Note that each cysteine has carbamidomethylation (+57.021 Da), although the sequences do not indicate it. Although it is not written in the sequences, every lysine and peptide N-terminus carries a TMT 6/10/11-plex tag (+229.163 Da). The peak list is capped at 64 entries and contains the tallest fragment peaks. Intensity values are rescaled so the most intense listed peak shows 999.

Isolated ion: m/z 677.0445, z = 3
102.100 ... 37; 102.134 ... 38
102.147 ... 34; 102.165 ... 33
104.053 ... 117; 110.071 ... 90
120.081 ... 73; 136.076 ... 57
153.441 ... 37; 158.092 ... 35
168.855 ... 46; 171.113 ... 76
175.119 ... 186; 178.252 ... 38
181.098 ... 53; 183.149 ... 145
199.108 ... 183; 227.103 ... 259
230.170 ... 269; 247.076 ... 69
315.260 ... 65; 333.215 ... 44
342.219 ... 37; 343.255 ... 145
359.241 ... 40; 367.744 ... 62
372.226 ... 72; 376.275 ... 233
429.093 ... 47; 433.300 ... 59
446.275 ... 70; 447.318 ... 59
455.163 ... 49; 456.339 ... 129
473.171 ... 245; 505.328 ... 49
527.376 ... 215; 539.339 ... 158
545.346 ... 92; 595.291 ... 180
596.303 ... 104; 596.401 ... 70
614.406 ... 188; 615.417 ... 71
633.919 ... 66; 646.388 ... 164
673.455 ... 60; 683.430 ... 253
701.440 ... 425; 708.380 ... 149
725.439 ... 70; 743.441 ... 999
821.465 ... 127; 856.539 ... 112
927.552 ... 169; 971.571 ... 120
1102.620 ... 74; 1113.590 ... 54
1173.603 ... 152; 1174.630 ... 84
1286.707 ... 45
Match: IIASSPEMDLPTVSALR (confident)
Error: -0.6 ppm
Matched intensity: 65%
Bond coverage: 12 of 16
Protein: Pyrroline-5-carboxylate reductase 2 (Pycr2, Q6AY23)
Protein's organism: Rattus norvegicus
Measured neutral mass: 2028.112 Da
Order taken from the database: P6-D9, A15-L16
Explained peaks:
102.100 ... 37 <?>; 102.134 ... 38 <?>
102.147 ... 34 <?>; 102.165 ... 33 <?>
104.053 ... 117 <imm(M)>; 110.071 ... 90 <?>
120.081 ... 73 <?>; 136.076 ... 57 <?>
153.441 ... 37 <?>; 158.092 ... 35 <y1-NH3>
168.855 ... 46 <?>; 171.113 ... 76 <internal-PT-CO>
175.119 ... 186 <y1>; 178.252 ... 38 <?>
181.098 ... 53 <internal-PT-H2O>; 183.149 ... 145 <?>
199.108 ... 183 <internal-PT>; 227.103 ... 259 <internal-PE>
230.170 ... 269 <intact tag>; 247.076 ... 69 <internal-MD>
315.260 ... 65 <a1>; 333.215 ... 44 <?>
342.219 ... 37 <y3-NH3>; 343.255 ... 145 <b1>
359.241 ... 40 <y3>; 367.744 ... 62 <?>
372.226 ... 72 <y7++>; 376.275 ... 233 <?>
429.093 ... 47 <?>; 433.300 ... 59 <?>
446.275 ... 70 <y4>; 447.318 ... 59 <?>
455.163 ... 49 <?>; 456.339 ... 129 <b2>
473.171 ... 245 <internal-PEMD>; 505.328 ... 49 <?>
527.376 ... 215 <b3>; 539.339 ... 158 <?>
545.346 ... 92 <y5>; 595.291 ... 180 <?>
596.303 ... 104 <?>; 596.401 ... 70 <b4-H2O>
614.406 ... 188 <b4>; 615.417 ... 71 <?>
633.919 ... 66 <?>; 646.388 ... 164 <y6>
673.455 ... 60 <?>; 683.430 ... 253 <b5-H2O>
701.440 ... 425 <b5>; 708.380 ... 149 <?>
725.439 ... 70 <y7-H2O>; 743.441 ... 999 <y7>
821.465 ... 127 <?>; 856.539 ... 112 <y8>
927.552 ... 169 <?>; 971.571 ... 120 <?>
1102.620 ... 74 <?>; 1113.590 ... 54 <?>
1173.603 ... 152 <b9>; 1174.630 ... 84 <?>
1286.707 ... 45 <b10>

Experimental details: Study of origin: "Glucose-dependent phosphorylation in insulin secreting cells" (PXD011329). Organism(s): Rattus norvegicus. The digest was prepared with trypsin. For these measurements the instrument was LTQ Orbitrap Elite.